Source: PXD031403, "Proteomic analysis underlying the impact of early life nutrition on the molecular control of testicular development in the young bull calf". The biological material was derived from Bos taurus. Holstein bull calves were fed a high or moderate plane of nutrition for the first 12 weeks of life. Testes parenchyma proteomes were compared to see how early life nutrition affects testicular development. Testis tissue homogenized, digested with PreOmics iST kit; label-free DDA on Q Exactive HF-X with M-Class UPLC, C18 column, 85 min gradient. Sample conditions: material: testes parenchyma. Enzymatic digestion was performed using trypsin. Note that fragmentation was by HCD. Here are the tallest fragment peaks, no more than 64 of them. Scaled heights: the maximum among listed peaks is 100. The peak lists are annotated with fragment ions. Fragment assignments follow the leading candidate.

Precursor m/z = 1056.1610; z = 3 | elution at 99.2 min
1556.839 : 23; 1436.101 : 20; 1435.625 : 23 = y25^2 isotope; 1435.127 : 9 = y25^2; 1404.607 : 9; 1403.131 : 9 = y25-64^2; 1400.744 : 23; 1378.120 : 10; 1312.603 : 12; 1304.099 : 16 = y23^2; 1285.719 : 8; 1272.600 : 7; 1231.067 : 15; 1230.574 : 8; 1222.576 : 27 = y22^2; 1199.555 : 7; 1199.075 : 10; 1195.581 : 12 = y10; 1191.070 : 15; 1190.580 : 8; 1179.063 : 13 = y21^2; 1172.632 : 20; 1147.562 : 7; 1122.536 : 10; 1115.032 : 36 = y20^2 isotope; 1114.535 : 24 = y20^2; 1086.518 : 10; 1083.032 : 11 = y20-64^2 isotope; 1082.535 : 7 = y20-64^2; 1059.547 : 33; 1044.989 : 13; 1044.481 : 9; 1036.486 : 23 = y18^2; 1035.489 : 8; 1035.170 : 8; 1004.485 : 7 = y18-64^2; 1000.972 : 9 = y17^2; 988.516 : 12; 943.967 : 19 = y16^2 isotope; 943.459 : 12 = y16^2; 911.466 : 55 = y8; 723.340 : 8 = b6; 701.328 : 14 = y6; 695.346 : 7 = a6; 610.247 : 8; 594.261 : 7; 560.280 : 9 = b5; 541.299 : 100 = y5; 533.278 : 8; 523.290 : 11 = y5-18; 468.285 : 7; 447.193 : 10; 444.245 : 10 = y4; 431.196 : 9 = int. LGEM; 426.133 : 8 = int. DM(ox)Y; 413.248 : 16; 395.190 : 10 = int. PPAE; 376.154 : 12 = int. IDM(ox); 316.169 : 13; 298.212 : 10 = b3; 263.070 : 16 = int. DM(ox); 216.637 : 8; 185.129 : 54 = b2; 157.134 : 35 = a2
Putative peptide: ALIDM(ox)YSEGVADLGEMIM(ox)HFPLC(cam)PPAEK (tentative); else ALIDM(ox)YSEGVADLGEM(ox)IMHFPLC(cam)PPAEK (tentative)
Positional isomers that this scan does not fully resolve.
Protein match: Glutathione S-transferase A1 (GSTA1, Q28035)
Residues: 90-117
Neutral mass: 3165.461 Da